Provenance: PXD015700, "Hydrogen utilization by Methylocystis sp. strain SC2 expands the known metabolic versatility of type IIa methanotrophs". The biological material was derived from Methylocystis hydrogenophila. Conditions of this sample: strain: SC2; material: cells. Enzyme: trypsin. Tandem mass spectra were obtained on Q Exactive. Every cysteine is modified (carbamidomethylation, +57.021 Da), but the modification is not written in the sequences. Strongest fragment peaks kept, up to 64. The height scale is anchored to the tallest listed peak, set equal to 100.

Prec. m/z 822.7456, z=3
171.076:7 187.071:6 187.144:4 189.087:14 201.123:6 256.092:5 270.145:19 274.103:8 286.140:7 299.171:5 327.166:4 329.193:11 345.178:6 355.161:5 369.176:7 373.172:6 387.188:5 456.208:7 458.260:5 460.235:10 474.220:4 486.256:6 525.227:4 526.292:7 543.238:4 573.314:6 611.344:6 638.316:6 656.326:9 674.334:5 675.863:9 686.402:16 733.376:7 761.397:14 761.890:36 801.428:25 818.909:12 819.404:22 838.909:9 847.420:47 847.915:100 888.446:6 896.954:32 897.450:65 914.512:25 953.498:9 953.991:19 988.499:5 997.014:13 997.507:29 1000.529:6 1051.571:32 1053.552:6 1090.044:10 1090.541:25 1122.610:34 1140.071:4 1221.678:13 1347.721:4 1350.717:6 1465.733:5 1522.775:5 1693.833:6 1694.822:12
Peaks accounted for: 171.076 is b_2-H2O, 187.071 is internal GE, 189.087 is b_2, 201.123 is internal SL, 256.092 is internal GES-H2O, 270.145 is b_3-H2O, 274.103 is internal GES, 286.140 is internal VGE, 327.166 is b_4-H2O, 329.193 is y_3, 345.178 is b_4, 373.172 is internal SVGE, 387.188 is internal GESL, 456.208 is b_5-H2O, 460.235 is y_4, 474.220 is b_5, 526.292 is y_9++, 543.238 is b_6-H2O, 573.314 is y_5, 611.344 is y_11++, 656.326 is b_7-H2O, 674.334 is b_7, 675.863 is y_12++, 686.402 is y_6, 761.397 is y_14++, 801.428 is y_7, 818.909 is y_15++, 819.404 is y_15++ isotope, 838.909 is y_16-NH3++, 847.420 is y_16++, 888.446 is y_17-NH3++, 896.954 is y_17++, 897.450 is y_17++ isotope, 914.512 is y_8, 953.498 is y_18++, 988.499 is y_19-NH3++, 997.014 is y_19++, 997.507 is y_19++ isotope, 1051.571 is y_9, 1090.044 is y_21++, 1090.541 is y_21++ isotope, 1122.610 is y_10, 1221.678 is y_11, 1350.717 is y_12, 1693.833 is y_16
Rank 1: TSVGESLVGDGNEVAHIDLIMGPR
Confidence: firm
Molecular formula: C104H172N30O37S
Intensity explained: 72%
Source protein: 5,6,7,8-tetrahydromethanopterin hydro-lyase (fae, A0A3G8M758)
Protein positions: 27-50
Measured neutral mass: 2465.215 Da